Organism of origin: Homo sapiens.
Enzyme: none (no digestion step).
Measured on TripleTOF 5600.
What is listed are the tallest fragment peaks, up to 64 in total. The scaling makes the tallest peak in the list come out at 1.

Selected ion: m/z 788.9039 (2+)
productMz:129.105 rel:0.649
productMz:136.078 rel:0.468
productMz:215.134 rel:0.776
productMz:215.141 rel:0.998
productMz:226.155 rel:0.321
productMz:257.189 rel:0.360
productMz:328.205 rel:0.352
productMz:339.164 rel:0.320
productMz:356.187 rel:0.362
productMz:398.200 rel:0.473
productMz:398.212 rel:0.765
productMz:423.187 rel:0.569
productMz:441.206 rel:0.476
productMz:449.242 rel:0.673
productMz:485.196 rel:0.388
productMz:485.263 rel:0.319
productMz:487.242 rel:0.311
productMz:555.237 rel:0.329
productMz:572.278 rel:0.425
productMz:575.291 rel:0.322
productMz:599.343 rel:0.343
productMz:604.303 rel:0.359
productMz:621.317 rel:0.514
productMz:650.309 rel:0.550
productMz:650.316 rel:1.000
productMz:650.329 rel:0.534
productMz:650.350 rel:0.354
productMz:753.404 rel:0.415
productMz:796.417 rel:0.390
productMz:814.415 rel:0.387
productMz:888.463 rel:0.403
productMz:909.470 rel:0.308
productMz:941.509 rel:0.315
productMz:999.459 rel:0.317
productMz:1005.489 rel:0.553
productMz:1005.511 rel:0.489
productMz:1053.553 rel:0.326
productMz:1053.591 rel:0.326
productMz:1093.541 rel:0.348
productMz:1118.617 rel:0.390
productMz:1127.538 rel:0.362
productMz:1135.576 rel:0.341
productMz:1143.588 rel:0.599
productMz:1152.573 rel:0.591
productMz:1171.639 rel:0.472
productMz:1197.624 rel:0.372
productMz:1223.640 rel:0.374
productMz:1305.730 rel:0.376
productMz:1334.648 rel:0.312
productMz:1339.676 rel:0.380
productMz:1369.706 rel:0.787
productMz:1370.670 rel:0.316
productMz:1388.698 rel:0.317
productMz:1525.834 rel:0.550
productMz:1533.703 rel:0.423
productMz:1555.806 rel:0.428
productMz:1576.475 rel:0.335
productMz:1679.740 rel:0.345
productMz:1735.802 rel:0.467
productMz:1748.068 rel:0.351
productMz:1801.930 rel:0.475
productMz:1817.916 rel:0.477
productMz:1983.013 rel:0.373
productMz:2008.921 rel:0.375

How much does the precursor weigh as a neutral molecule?
Taking the proton mass 1.00728 off the m/z and then multiplying by 2 gives 1575.793 Da.

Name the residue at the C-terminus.
A, alanine.

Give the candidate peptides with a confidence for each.
ELTDLNQIKDAM[Oxidation]VA
Confidence: confident, 99%
Other contenders: nothing close

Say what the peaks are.
ion	m/z
a2	215.141
b4-H2O	441.206
b5	572.278
b11 2+	621.317
y6	650.316
b7	814.415
b8-H2O	909.470
y9-CH4SO	941.509
y9	1005.511
y10	1118.617
b10-H2O	1152.573
b11-H2O	1223.640
y12	1334.648
b12-H2O	1370.670
b12	1388.698